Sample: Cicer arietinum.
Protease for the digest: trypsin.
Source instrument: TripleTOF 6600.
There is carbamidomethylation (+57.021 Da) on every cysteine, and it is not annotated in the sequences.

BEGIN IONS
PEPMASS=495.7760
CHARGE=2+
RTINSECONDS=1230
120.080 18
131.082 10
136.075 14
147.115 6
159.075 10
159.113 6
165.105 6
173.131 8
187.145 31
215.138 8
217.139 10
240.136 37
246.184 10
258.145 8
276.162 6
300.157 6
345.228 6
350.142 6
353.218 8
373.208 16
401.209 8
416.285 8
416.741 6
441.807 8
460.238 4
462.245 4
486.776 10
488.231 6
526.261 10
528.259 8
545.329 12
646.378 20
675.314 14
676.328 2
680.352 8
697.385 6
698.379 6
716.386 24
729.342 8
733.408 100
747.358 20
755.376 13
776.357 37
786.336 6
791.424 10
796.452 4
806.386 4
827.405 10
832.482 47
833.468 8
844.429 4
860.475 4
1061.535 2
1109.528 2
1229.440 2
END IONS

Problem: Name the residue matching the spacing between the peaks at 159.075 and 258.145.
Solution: They sit 99.070 apart, and that matches valine (V) (residue mass 99.068).

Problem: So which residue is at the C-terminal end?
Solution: The residue is lysine (K).

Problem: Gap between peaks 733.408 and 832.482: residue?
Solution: A gap of 99.074 fits valine (V), residue mass 99.068.

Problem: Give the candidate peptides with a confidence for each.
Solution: {"GTVSTEGLVK": 0.99}

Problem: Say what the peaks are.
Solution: 147.115 y1 | 246.184 y2 | 416.285 y4 | 545.329 y5 | 646.378 y6 | 733.408 y7 | 832.482 y8 | 416.741 y8++ | 159.075 b2 | 258.145 b3 | 844.429 b9 | 716.386 y7-NH3 | 240.136 b3-H2O | 131.082 a2 | 486.776 precursor-H2O++ | 300.157 internal EGL